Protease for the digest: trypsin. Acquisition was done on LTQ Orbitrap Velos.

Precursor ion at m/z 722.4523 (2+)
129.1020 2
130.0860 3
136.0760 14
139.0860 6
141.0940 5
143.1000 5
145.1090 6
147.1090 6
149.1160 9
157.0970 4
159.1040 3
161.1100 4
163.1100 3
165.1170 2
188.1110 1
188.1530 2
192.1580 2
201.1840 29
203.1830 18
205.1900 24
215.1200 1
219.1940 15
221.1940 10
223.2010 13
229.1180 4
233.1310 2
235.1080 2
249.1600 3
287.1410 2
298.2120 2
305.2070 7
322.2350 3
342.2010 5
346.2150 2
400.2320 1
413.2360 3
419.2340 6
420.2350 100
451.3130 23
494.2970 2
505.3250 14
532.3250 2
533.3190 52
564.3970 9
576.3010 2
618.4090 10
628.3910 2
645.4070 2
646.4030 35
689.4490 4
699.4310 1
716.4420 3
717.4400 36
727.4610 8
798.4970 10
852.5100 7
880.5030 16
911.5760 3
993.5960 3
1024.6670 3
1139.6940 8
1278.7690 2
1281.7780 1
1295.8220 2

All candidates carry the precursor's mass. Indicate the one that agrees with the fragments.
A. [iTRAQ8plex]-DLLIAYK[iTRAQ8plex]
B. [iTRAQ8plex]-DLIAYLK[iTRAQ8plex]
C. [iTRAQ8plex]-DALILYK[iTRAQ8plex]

B, which is [iTRAQ8plex]-DLIAYLK[iTRAQ8plex]. The b and y ion matches total 8 for A, 12 for B and 6 for C.

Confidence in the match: secure, 99%
Ion assignments: {"Imm-Y": 136.0760, "internal AY": 235.1080, "internal LIA": 298.2120, "b1": 420.2350, "y1": 451.3130, "a2": 505.3250, "b2": 533.3190, "y2": 564.3970, "a3": 618.4090, "b3-H2O": 628.3910, "b3": 646.4030, "a4": 689.4490, "b4-H2O": 699.4310, "b4": 717.4400, "y3": 727.4610, "y4": 798.4970, "a5": 852.5100, "b5": 880.5030, "y5": 911.5760, "b6": 993.5960, "y6": 1024.6670}